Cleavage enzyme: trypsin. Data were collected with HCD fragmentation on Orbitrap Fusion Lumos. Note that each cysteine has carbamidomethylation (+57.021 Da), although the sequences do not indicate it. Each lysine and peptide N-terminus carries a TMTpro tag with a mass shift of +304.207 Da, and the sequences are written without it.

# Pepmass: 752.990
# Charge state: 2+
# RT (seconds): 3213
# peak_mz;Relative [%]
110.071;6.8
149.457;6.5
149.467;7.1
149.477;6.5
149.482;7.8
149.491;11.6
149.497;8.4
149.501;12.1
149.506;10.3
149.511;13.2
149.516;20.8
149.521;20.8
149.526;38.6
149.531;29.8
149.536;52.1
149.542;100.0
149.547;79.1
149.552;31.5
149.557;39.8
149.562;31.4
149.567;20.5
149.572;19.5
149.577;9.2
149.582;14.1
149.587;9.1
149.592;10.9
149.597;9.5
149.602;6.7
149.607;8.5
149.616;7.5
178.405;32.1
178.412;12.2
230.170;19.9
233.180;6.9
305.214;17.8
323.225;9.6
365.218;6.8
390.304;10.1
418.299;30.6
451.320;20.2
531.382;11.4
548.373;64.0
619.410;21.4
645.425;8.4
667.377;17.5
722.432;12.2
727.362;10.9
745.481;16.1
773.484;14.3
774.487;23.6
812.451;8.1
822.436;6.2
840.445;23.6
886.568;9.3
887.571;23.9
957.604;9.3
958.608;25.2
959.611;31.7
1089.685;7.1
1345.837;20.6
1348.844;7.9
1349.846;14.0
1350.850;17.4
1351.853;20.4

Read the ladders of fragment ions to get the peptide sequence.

In neutral form, the 2+ precursor at m/z 752.990 has a mass of 1503.965 Da.

Start at 19.018 (water plus a proton) and follow the y series from the C-terminus:
y1 451.320: +432.302 = K(+304.21)
y2 548.373: +97.053 = P
y3 619.410: +71.037 = A
The last y ion falls 885.56 short of MH+, which corresponds to an unresolved gap

Stepping through the b ions from the N-terminus, beginning from a proton (1.007):
b1 418.299: +417.292 = L/I with the terminal +304.21
b2 531.382: +113.083 = L/I
b3 645.425: +114.043 = N
b4 773.484: +128.059 = Q
b5 886.568: +113.084 = L/I
b6 957.604: +71.036 = A
Final b -> MH+ less water: 529.36 = maybe K(+304.21) + P; order not shown

Peptide: LLNQIAPK | calculated mass: 1503.963 Da. The steps do not tell L from I, so the letters chosen there are not shown by the ladders.

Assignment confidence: very high
Fragment ions: 305.214 [intact tag], 390.304 [a1], 418.299 [b1], 451.320 [y1], 531.382 [b2], 548.373 [y2], 619.410 [y3], 645.425 [b3], 773.484 [b4], 886.568 [b5], 957.604 [b6]